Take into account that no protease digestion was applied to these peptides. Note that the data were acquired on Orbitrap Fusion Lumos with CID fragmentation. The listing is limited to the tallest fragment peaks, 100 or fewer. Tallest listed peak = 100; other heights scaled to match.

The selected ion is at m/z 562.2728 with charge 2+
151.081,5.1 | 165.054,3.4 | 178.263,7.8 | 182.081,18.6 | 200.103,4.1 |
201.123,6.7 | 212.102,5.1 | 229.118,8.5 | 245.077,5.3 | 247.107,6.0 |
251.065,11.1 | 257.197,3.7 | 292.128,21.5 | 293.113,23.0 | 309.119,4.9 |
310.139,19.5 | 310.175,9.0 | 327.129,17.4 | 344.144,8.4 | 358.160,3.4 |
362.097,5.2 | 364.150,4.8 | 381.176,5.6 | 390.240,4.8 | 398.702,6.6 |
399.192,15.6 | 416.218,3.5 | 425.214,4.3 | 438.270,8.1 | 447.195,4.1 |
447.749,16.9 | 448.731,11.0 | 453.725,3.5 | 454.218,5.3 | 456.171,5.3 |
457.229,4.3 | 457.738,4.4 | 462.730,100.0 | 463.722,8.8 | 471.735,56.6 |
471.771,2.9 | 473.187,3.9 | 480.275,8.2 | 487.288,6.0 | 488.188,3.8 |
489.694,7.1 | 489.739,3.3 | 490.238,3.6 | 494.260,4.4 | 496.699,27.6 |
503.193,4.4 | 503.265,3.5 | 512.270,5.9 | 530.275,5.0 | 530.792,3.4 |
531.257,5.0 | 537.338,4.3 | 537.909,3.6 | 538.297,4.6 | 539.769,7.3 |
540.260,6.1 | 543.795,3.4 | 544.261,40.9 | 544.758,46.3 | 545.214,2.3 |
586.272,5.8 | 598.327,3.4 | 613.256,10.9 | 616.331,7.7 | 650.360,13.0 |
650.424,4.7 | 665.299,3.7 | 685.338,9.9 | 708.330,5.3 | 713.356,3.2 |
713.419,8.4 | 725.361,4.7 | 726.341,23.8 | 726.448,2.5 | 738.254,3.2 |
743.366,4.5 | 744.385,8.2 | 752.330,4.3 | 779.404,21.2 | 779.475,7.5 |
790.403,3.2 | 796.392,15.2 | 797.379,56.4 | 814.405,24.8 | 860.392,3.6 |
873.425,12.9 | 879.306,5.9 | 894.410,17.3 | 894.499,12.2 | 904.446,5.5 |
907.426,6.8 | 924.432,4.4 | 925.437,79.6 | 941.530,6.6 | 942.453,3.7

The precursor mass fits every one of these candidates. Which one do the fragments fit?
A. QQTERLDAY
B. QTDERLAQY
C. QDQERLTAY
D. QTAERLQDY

B. Series b and y, matched ions: 3 for A, 10 for B, 3 for C and 3 for D.

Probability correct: 99%
Ions assigned: 182.081: y1; 200.103: int AQ; 212.102: b2-H2O; 245.077: int DE; 292.128: y2-H2O; 293.113: y2-NH3; 310.139: y2; 327.129: b3-H2O; 364.150: y3-NH3; 381.176: y3; 398.702: b7-H2O++; 399.192: b7-NH3++; 456.171: b4-H2O; 462.730: b8-H2O++; 471.735: b8++; 494.260: y4; 613.256: b5-NH3; 650.360: y5; 725.361: b6-H2O; 726.341: b6-NH3; 743.366: b6; 779.404: y6; 796.392: b7-H2O; 797.379: b7-NH3; 814.405: b7; 925.437: b8-NH3; 942.453: b8
Apparently also in the isolation window: VEDELVKKY (2+, m/z 561.81): 229.118: b2; 310.175: y2; 344.144: b3; 438.270: y3; 473.187: b4; 537.338: y4; 586.272: b5; 650.424: y5; 685.338: b6; 941.530: b8